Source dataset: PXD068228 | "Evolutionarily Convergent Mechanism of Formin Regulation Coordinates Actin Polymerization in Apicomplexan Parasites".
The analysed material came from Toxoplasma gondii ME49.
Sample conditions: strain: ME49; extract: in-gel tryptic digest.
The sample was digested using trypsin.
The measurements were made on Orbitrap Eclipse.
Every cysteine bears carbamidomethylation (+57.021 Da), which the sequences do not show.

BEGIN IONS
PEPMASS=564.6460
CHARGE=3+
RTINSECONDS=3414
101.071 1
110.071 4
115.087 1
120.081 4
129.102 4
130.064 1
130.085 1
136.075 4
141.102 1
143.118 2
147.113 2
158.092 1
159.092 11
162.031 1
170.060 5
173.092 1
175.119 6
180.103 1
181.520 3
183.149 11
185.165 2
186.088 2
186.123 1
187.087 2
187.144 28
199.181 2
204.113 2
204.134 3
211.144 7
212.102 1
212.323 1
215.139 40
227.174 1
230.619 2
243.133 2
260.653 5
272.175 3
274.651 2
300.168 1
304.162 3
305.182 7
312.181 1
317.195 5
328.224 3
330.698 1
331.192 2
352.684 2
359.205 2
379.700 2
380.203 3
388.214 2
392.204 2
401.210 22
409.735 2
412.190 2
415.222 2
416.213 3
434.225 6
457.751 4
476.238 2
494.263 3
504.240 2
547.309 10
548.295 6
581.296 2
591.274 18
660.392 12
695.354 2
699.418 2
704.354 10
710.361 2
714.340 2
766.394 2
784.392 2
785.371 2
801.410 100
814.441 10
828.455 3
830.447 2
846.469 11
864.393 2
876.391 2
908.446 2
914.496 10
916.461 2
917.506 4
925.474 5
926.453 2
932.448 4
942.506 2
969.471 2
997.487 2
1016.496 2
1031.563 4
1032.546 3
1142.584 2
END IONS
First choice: HKNPALNAWLLETGK, high, 99%
Elemental formula: C77H122N22O21
Calculated monoisotopic mass: 1690.9155 Da
Precursor error: +0.4 ppm
Cleavages seen: 10 of 14
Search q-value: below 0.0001
Protein: Glutathione S-transferase, N-terminal domain-containing protein (TGME49_249630, S8EVR1)
Protein positions: 419-433
Taxon: Toxoplasma gondii
Stretches of unproven order: H1-N3, P4-A5, A8-W9
Labelled peaks: y6 at 660.392, Imm-W at 159.092, prec(2+) at 846.469, y5 at 547.309, y3 at 305.182, b5 at 548.295, y4 at 434.225, Imm-H at 110.071, y1-H2O at 129.102, y9 at 1031.563, y8 at 917.506, b3 at 380.203, b9 at 1032.546, y2 at 204.134, b8-H2O at 828.455, y4-H2O at 416.213, y1 at 147.113, b7-NH3(2+) at 379.700, b8-NH3(2+) at 415.222, b5(2+) at 274.651, b7(2+) at 388.214, b4-NH3(2+) at 230.619, b6(2+) at 331.192, y2-H2O at 186.123, y6(2+) at 330.698, y1-NH3 at 130.085
Probable second peptide in the scan: TLIPLSAEER (2+, m/z 564.82): y1 at 175.119, b2 at 215.139, y2 at 304.162, b3 at 328.224, y4 at 504.240, y5 at 591.274, y6 at 704.354, y7 at 801.410, y8 at 914.496